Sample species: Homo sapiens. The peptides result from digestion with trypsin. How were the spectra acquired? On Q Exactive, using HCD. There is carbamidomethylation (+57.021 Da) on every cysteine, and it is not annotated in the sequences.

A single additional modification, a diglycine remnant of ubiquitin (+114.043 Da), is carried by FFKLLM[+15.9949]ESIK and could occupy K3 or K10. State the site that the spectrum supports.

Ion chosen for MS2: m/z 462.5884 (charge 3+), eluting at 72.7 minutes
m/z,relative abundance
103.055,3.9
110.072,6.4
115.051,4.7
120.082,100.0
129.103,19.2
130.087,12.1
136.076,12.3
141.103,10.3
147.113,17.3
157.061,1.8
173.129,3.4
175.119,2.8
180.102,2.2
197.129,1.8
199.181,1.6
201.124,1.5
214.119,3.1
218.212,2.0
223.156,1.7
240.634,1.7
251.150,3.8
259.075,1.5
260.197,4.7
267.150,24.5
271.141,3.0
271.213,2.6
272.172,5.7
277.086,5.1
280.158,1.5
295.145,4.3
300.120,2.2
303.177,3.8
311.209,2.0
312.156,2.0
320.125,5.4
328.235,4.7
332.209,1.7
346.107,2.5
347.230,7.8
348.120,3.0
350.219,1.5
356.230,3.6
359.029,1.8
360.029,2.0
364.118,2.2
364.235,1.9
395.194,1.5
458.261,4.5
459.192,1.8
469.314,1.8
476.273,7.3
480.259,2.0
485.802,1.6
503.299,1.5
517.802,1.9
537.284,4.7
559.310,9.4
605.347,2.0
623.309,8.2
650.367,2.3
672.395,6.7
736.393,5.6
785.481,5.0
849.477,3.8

With the modification at K3, the peptide reads FFK[+114.0429]LLM[+15.9949]ESIK. K3 accounts for y1 at 147.113, y3 at 347.230 and y5 at 623.309, which K10 cannot do.

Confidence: 99%
Peaks accounted for: 120.082 imm F | 267.150 a2 | 129.103 y1-H2O | 147.113 y1 | 130.087 y1-NH3 | 559.310 y5-CH4SO | 623.309 y5 | 347.230 y3 | 476.273 y4 | 672.395 y6-CH4SO | 736.393 y6 | 277.086 int. M[+15.9949]E | 785.481 y7-CH4SO | 537.284 b3 | 328.235 int. K[+114.0429]L-CO | 260.197 y2 | 458.261 y4-H2O | 295.145 b2 | 849.477 y7 | 356.230 int. K[+114.0429]L | 173.129 int. SI-CO | 346.107 int. M[+15.9949]ES-H2O | 650.367 b4 | 364.118 int. M[+15.9949]ES | 312.156 y5++ | 469.314 int. K[+114.0429]LL | 201.124 int. SI | 259.075 int. M[+15.9949]E-H2O | 280.158 y5-CH4SO++ | 503.299 int. FK[+114.0429]L